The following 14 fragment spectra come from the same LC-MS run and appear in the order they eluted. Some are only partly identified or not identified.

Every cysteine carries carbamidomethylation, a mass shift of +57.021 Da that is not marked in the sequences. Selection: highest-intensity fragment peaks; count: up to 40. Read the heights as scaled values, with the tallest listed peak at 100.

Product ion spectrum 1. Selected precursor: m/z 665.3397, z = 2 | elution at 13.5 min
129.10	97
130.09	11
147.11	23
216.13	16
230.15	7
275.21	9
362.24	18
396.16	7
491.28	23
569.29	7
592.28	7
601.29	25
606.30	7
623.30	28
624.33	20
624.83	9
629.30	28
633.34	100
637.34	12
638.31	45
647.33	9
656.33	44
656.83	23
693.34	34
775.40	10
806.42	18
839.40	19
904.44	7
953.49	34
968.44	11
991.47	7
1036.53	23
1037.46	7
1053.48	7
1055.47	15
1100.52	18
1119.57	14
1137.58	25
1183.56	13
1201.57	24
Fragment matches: 129.10 [y1-H2O]; 130.09 [y1-NH3]; 147.11 [y1]; 216.13 [int. SK]; 230.15 [b2]; 275.21 [y2]; 362.24 [y3]; 396.16 [int. TM(+15.99)F]; 491.28 [y4]; 569.29 [y10-CH4SO²⁺]; 592.28 [b10²⁺]; 601.29 [y10²⁺]; 606.30 [y5]; 633.34 [parent-CH4SO²⁺]; 637.34 [b5]; 656.33 [parent-H2O²⁺]; 656.83 [parent-NH3²⁺]; 693.34 [y6]; 775.40 [b7-CH4SO]; 806.42 [y7]; 839.40 [b7]; 904.44 [b8-CH4SO]; 953.49 [y8]; 968.44 [b8]; 991.47 [b9-CH4SO]; 1036.53 [y9-CH4SO]; 1037.46 [b9-H2O]; 1055.47 [b9]; 1100.52 [y9]; 1119.57 [b10-CH4SO]; 1137.58 [y10-CH4SO]; 1183.56 [b10]; 1201.57 [y10]
What it could be:
* KTM(+15.99)FISDESKK (99%)
Precursor mass error: +0.2 ppm; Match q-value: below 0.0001

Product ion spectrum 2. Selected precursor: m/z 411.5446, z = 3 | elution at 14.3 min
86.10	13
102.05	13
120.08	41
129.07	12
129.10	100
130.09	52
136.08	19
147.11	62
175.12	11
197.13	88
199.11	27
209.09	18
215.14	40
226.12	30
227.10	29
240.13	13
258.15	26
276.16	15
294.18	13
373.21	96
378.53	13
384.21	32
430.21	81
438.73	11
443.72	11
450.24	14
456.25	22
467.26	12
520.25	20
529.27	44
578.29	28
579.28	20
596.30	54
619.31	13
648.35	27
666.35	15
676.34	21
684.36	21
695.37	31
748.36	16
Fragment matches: 86.10 [immonium L/I]; 102.05 [a1]; 129.10 [y1-H2O]; 130.09 [y1-NH3]; 147.11 [y1]; 215.14 [a2]; 258.15 [y2-H2O]; 276.16 [y2]; 373.21 [y3]; 438.73 [y7²⁺]; 456.25 [y4-CH4SO]; 467.26 [b4-H2O]; 520.25 [y4]; 596.30 [b5-H2O]; 619.31 [y5]; 684.36 [y6-CH4SO]; 695.37 [b6-H2O]; 748.36 [y6]
What it could be:
* ELNKEVM(+15.99)PEK (99%)
Precursor mass error: +0.1 ppm; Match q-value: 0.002

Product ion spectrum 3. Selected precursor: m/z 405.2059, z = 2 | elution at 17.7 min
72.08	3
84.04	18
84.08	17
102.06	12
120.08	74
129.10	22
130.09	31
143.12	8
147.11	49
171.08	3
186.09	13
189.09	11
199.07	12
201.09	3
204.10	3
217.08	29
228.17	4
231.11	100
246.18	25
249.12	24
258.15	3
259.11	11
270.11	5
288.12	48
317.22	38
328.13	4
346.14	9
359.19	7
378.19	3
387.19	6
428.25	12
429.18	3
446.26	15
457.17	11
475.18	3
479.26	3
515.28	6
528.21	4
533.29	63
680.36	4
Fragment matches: 72.08 [immonium V]; 84.04 [immonium E-H2O]; 84.08 [immonium K-NH3]; 102.06 [a1]; 120.08 [immonium F]; 129.10 [y1-H2O]; 130.09 [y1-NH3]; 147.11 [y1]; 189.09 [int. SE-CO]; 199.07 [int. SE-H2O]; 201.09 [int. EA]; 217.08 [int. SE]; 228.17 [y2-H2O]; 246.18 [y2]; 249.12 [a2]; 258.15 [y5-H2O²⁺]; 259.11 [b2-H2O]; 270.11 [int. SEA-H2O]; 288.12 [int. SEA]; 317.22 [y3]; 346.14 [b3-H2O]; 387.19 [int. SEAV]; 428.25 [y4-H2O]; 446.26 [y4]; 475.18 [b4-H2O]; 515.28 [y5-H2O]; 533.29 [y5]; 680.36 [y6]
What it could be:
* EFSEAVK (99%)
Precursor mass error: +0.7 ppm; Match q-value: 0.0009

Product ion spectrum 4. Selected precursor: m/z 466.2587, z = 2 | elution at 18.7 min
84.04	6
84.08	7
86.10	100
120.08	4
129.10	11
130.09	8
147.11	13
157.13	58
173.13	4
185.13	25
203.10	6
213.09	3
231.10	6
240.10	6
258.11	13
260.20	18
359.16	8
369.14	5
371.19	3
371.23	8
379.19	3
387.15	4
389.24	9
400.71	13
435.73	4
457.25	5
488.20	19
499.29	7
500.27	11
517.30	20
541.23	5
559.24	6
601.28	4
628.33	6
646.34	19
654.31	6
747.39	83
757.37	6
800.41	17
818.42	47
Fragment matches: 84.04 [immonium E-H2O]; 84.08 [immonium K-NH3]; 86.10 [immonium L/I]; 129.10 [y1-H2O]; 130.09 [y1-NH3]; 147.11 [y1]; 157.13 [a2]; 185.13 [b2]; 203.10 [int. TE-CO]; 213.09 [int. TE-H2O]; 231.10 [int. TE]; 240.10 [int. EQ-H2O]; 258.11 [int. EQ]; 260.20 [y2]; 359.16 [int. TEQ]; 369.14 [int. EQE-H2O]; 371.19 [int. QEL]; 371.23 [y3-H2O]; 387.15 [int. EQE]; 389.24 [y3]; 400.71 [y7-H2O²⁺]; 457.25 [parent-H2O²⁺]; 488.20 [int. TEQE]; 499.29 [y4-H2O]; 500.27 [y4-NH3]; 517.30 [y4]; 628.33 [y5-H2O]; 646.34 [y5]; 654.31 [b6-H2O]; 747.39 [y6]; 800.41 [y7-H2O]; 818.42 [y7]
What it could be:
* LATEQELK (99%)
Precursor mass error: +0.7 ppm; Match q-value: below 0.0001

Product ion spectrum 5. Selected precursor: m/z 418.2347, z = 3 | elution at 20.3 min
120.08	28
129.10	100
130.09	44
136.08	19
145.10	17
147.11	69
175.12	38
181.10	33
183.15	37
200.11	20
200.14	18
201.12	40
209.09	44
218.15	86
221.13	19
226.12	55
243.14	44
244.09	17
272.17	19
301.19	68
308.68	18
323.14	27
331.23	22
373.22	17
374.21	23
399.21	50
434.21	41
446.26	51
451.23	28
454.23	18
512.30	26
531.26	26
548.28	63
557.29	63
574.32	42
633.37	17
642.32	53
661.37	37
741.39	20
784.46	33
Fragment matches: 129.10 [y1-H2O]; 130.09 [y1-NH3]; 147.11 [y1]; 200.14 [y2-H2O]; 201.12 [y2-NH3]; 209.09 [b2-H2O]; 218.15 [y2]; 226.12 [b4-H2O²⁺]; 243.14 [int. NK]; 244.09 [int. QD]; 323.14 [b3-H2O]; 331.23 [y3]; 446.26 [y4]; 451.23 [b4-H2O]; 454.23 [int. PIQD]; 548.28 [b5-H2O]; 557.29 [y5-NH3]; 574.32 [y5]; 661.37 [b6-H2O]; 784.46 [y7]
What it could be:
* EPNKPIQDIAK (99%)
Precursor mass error: -0.0 ppm; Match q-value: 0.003

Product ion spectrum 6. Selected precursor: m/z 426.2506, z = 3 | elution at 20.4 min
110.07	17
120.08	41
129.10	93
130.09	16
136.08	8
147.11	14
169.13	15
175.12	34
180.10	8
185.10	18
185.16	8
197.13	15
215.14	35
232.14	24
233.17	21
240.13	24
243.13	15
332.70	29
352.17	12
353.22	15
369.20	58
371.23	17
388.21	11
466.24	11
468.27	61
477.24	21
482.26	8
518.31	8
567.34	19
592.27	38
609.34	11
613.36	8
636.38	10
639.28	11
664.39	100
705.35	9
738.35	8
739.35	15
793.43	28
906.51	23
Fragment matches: 110.07 [immonium H]; 169.13 [int. PV-CO]; 175.12 [y1]; 185.10 [y3²⁺]; 197.13 [int. PV]; 215.14 [a2]; 232.14 [y2]; 243.13 [b2]; 332.70 [y6²⁺]; 352.17 [y3-NH3]; 353.22 [b3-H2O]; 369.20 [y3]; 371.23 [b3]; 388.21 [y7-H2O²⁺]; 468.27 [y4]; 567.34 [y5]; 613.36 [b5]; 664.39 [y6]; 793.43 [y7]; 906.51 [y8]
What it could be:
* IEKLEPVVHGR (99%)
Precursor mass error: +0.0 ppm; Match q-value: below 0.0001

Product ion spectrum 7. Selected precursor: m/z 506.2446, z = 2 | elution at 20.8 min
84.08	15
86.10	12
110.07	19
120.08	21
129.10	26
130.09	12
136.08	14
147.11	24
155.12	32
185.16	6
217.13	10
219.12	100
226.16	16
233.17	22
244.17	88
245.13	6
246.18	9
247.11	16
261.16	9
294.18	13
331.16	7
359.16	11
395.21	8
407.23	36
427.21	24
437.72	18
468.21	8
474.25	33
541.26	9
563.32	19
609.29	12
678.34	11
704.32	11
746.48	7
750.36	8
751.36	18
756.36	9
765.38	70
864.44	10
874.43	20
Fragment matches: 84.08 [immonium K-NH3]; 120.08 [immonium F]; 129.10 [y1-H2O]; 130.09 [y1-NH3]; 147.11 [y1]; 395.21 [y7-CH4SO²⁺]; 427.21 [y7²⁺]; 474.25 [parent-CH4SO²⁺]; 609.29 [y5]; 756.36 [y6]
What it could be:
* ASPFVESM(+15.99)K (90%)
Precursor mass error: +0.4 ppm; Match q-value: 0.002
Further peaks fit a co-eluting peptide: M(+15.99)VSDGVYPK (2+), giving 244.17 [y2]; 247.11 [b2]; 407.23 [y3]; 563.32 [y5]; 678.34 [y6]; 765.38 [y7]; 864.44 [y8]

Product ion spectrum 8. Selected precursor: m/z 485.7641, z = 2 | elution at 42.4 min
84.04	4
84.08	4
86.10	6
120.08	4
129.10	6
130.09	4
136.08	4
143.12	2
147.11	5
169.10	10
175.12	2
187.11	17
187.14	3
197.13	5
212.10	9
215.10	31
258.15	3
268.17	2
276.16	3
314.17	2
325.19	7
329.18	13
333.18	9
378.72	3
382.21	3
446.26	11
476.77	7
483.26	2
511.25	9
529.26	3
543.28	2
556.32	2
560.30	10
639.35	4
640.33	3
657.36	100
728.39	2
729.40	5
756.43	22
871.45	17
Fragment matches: 84.04 [immonium E-H2O]; 84.08 [immonium K-NH3]; 86.10 [immonium L/I]; 129.10 [y1-H2O]; 130.09 [y1-NH3]; 147.11 [y1]; 187.11 [a2]; 197.13 [int. VP]; 212.10 [int. PN]; 215.10 [b2]; 258.15 [y2-H2O]; 276.16 [y2]; 314.17 [b3]; 325.19 [int. PNL]; 329.18 [y6²⁺]; 333.18 [y3]; 378.72 [y7²⁺]; 382.21 [int. PNLG]; 446.26 [y4]; 511.25 [int. PNLGE]; 543.28 [y5-NH3]; 560.30 [y5]; 639.35 [y6-H2O]; 640.33 [y6-NH3]; 657.36 [y6]; 756.43 [y7]; 871.45 [y8]
What it could be:
* VDVPNLGEK (99%)
Precursor mass error: +0.6 ppm; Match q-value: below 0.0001

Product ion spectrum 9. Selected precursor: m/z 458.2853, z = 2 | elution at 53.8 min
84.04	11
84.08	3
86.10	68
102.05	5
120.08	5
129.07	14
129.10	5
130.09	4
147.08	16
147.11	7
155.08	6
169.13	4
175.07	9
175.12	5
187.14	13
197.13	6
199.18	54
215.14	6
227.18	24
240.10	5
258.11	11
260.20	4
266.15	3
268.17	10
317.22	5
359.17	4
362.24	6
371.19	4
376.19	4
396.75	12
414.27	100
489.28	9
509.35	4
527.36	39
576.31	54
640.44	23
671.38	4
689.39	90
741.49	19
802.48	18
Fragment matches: 86.10 [immonium L/I]; 175.12 [y1]; 199.18 [a2]; 227.18 [b2]; 359.17 [y3-NH3]; 376.19 [y3]; 489.28 [y4]; 576.31 [y5]; 671.38 [y6-H2O]; 689.39 [y6]; 802.48 [y7]
What it could be:
* ILISLNSR (99%)
Precursor mass error: +1.2 ppm; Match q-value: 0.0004
Further peaks fit a co-eluting peptide: SSTLIPGIK (2+), giving 147.11 [y1]; 175.07 [b2]; 260.20 [y2]; 317.22 [y3]; 414.27 [y4]; 527.36 [y5]; 640.44 [y6]; 741.49 [y7]

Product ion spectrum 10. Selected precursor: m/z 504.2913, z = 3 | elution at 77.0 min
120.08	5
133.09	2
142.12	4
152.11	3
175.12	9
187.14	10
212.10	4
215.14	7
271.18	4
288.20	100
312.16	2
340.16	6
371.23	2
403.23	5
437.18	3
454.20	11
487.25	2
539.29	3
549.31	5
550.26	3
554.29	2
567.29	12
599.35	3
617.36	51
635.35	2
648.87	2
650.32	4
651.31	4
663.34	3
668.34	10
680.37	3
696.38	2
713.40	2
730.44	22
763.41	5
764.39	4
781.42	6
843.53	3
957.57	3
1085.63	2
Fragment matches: 175.12 [y1]; 187.14 [a2]; 212.10 [int. PN]; 215.14 [b2]; 271.18 [y2-NH3]; 288.20 [y2]; 340.16 [int. PNQ]; 403.23 [y3]; 454.20 [int. PNQN]; 487.25 [y4-NH3]; 554.29 [b5]; 567.29 [int. PNQNL]; 599.35 [y5-H2O]; 617.36 [y5]; 648.87 [y11²⁺]; 650.32 [b6-H2O]; 651.31 [b6-NH3]; 668.34 [b6]; 680.37 [int. PNQNLI]; 730.44 [y6]; 763.41 [b7-H2O]; 764.39 [b7-NH3]; 781.42 [b7]; 843.53 [y7]; 957.57 [y8]; 1085.63 [y9]
What it could be:
* LTPNQNLILTDIR (70%)
* LTPNQNIILTDIR (30%)

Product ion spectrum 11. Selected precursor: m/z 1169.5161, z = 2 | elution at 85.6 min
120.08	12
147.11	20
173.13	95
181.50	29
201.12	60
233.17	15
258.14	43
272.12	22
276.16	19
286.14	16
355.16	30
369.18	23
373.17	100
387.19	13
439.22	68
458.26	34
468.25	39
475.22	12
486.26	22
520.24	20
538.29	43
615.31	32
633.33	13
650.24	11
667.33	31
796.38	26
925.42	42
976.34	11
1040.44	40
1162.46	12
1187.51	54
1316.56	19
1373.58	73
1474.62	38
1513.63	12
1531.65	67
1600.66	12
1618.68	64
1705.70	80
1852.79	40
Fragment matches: 120.08 [immonium F]; 147.11 [y1]; 173.13 [a2]; 201.12 [b2]; 258.14 [b3]; 272.12 [int. VGD]; 276.16 [y2]; 286.14 [int. GDI]; 355.16 [b4-H2O]; 373.17 [b4]; 439.22 [y3]; 458.26 [a5]; 468.25 [b5-H2O]; 486.26 [b5]; 538.29 [y4]; 615.31 [b6-H2O]; 633.33 [b6]; 667.33 [y5]; 796.38 [y6]; 925.42 [y7]; 1040.44 [y8]; 1187.51 [y9]; 1316.56 [y10]; 1373.58 [y11]; 1474.62 [y12]; 1513.63 [y13-H2O]; 1531.65 [y13]; 1600.66 [y14-H2O]; 1618.68 [y14]; 1705.70 [y15]; 1852.79 [y16]
What it could be:
* TVGDIFSSGTGEFDEEEVYEK (99%)
Precursor mass error: +0.2 ppm; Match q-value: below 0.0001

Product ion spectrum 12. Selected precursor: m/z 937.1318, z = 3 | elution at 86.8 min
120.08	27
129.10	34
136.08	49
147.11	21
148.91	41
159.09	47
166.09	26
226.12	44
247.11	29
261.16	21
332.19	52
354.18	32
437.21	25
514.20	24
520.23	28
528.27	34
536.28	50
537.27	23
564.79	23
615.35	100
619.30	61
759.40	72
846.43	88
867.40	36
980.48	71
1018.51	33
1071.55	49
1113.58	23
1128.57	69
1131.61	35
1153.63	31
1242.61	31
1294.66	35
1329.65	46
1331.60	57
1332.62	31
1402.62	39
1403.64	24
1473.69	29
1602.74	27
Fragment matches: 129.10 [y1-H2O]; 136.08 [immonium Y]; 147.11 [y1]; 159.09 [immonium W]; 226.12 [int. PQ]; 261.16 [y2]; 332.19 [y3]; 536.28 [y11²⁺]; 564.79 [y12²⁺]; 615.35 [y6]; 759.40 [y8]; 846.43 [y9]; 1071.55 [y11]; 1128.57 [y12]; 1131.61 [b10]; 1242.61 [y13]; 1294.66 [b11]; 1329.65 [y14]
What it could be:
* EKGAELLNYLYWSNGPQSGSPSVANK (99%)
Precursor mass error: +0.6 ppm; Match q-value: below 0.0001

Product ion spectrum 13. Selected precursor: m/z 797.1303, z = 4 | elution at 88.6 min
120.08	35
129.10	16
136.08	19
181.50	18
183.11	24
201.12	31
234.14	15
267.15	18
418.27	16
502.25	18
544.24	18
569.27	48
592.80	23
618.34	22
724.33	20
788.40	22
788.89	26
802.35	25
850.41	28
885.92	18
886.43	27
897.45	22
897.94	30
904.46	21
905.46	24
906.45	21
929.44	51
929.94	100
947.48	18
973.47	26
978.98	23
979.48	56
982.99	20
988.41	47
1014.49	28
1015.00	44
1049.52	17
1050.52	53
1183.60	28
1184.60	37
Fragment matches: 129.10 [y1-H2O]; 201.12 [a2]; 234.14 [y2]; 418.27 [y4]; 618.34 [y6]; 802.35 [b7]; 850.41 [y16²⁺]; 885.92 [y17²⁺]; 886.43 [y17²⁺ iso1]; 897.45 [y18-CH4SO²⁺]; 897.94 [y18-CH4SO²⁺ iso1]; 929.44 [y18²⁺]; 929.94 [y18²⁺ iso1]; 978.98 [y19²⁺]; 988.41 [b9]; 1014.49 [y20²⁺]; 1015.00 [y20²⁺ iso1]; 1049.52 [y10]
What it could be:
* EVEDSELADVAAVSAGNNHEVGNM(+15.99)IAEALSK (90%)
Precursor mass error: +2.8 ppm; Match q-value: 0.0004

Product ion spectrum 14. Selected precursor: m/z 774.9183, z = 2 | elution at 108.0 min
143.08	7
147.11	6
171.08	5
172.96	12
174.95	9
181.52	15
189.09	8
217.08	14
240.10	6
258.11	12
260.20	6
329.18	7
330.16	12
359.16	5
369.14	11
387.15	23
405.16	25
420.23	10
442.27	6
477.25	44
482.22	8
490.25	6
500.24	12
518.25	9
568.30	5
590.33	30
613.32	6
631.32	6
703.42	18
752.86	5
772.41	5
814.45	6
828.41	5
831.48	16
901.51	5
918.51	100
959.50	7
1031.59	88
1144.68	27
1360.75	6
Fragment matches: 147.11 [y1]; 171.08 [b2-H2O]; 189.09 [b2]; 217.08 [int. SE]; 258.11 [b3-H2O]; 260.20 [y2]; 329.18 [int. LSQ]; 330.16 [int. SEI]; 387.15 [b4-H2O]; 405.16 [b4]; 420.23 [y3]; 442.27 [int. ILSQ]; 477.25 [y4]; 490.25 [a5]; 500.24 [b5-H2O]; 518.25 [b5]; 590.33 [y5]; 613.32 [b6-H2O]; 631.32 [b6]; 703.42 [y6]; 814.45 [y7-NH3]; 828.41 [b8-H2O]; 831.48 [y7]; 918.51 [y8]; 959.50 [b9]; 1031.59 [y9]; 1144.68 [y10]; 1360.75 [y12]
What it could be:
* STSEILSQILGCLK (99%)
Precursor mass error: -0.5 ppm; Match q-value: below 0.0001

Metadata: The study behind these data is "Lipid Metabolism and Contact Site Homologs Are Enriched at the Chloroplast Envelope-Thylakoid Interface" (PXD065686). Biological source: Lathyrus oleraceus. The sample: material: chloroplast membrane fraction; extract: sucrose gradient membrane fraction, in-gel tryptic digest. The protease here was trypsin. Source instrument: Orbitrap Eclipse.